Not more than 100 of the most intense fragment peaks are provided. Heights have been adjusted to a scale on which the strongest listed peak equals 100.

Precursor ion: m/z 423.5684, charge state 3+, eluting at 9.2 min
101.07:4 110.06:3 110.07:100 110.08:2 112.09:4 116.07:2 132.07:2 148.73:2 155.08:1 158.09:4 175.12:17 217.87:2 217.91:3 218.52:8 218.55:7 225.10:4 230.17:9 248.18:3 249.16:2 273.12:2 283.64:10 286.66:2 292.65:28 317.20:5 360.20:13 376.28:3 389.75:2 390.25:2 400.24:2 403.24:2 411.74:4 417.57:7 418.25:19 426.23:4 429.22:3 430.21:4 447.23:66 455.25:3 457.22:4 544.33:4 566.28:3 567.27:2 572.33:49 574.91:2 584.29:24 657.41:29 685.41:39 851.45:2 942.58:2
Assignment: [TMT6plex]-STPGLHSGQR
Posterior probability: 0.99
Modifications: a TMT 6/10/11-plex tag on the N-terminus; Precursor mass error: -0.2 ppm; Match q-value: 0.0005; Source protein: Nesprin-2 (Syne2, A0A8I5ZNW6); Neutral mass: 1267.683 Da; Order not shown by the fragments: P3-G4, G8-Q9
Peaks accounted for: y1 (175.12), y3 (360.20), y4 (447.23), y5 (584.29), y5++ (292.65), y8 (851.45), y8++ (426.23), b1 (317.20), b2 (418.25), b4 (572.33), b5 (685.41), b6++ (411.74), b7++ (455.25), y1-NH3 (158.09), y4-H2O (429.22), y4-NH3 (430.21), y5-H2O (566.28), y5-NH3 (567.27), y5-H2O++ (283.64), b2-H2O (400.24), a2 (390.25), a4 (544.33), a5 (657.41), p-H2O+++ (417.57), int(PG) (155.08), int(HS) (225.10), immonium Q (101.07), immonium H (110.07), immonium R-NH3 (112.09), intact tag (230.17)

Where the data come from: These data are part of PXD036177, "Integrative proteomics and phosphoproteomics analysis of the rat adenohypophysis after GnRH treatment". Biological source: Rattus norvegicus. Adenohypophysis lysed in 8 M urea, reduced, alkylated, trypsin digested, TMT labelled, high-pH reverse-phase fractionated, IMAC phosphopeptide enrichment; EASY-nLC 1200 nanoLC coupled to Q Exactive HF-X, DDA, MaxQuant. Conditions of this sample: material: adenohypophysis; multiplexed conditions: negative control and GnRH (gonadorelin) treated. Protein cleavage by trypsin. Fragment ions were generated by HCD.